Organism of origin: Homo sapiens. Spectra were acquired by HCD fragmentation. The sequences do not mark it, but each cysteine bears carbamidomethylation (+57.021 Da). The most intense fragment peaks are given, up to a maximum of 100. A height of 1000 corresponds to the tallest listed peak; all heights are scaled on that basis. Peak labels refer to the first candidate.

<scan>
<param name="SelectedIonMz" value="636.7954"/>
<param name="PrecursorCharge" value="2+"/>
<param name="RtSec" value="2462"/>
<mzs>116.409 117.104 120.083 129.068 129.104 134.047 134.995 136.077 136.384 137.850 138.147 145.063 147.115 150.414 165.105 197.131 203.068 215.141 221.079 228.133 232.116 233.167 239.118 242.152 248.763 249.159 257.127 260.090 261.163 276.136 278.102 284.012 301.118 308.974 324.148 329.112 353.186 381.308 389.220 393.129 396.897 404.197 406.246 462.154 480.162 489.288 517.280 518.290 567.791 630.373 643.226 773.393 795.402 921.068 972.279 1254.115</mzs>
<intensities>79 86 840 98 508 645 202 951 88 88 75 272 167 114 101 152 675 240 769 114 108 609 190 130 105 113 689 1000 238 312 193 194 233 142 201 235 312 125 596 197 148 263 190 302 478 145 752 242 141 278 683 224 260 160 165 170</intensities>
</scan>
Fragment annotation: 134.047 (y1); 221.079 (y2); 278.102 (y3); 393.129 (y4); 480.162 (y5); 643.226 (y6); 261.163 (b2); 389.220 (b3); 517.280 (b4); 630.373 (b5); 203.068 (y2-H2O); 260.090 (y3-H2O); 462.154 (y5-H2O); 233.167 (a2); 489.288 (a4); 145.063 (int(GS)); 242.152 (int(QI)); 257.127 (int(QQ)); 276.136 (int(FQ)); 404.197 (int(FQQ)); 120.083 (imm. F); 136.077 (imm. Y)
Best candidate: LFQQIYSDGSD (99%)
Chemical formula: C56H81N13O21
Precursor mass error: +7.3 ppm
Share of listed intensity explained: 66%
Backbone bonds with an ion: 9 of 10
Observed mass: 1271.576 Da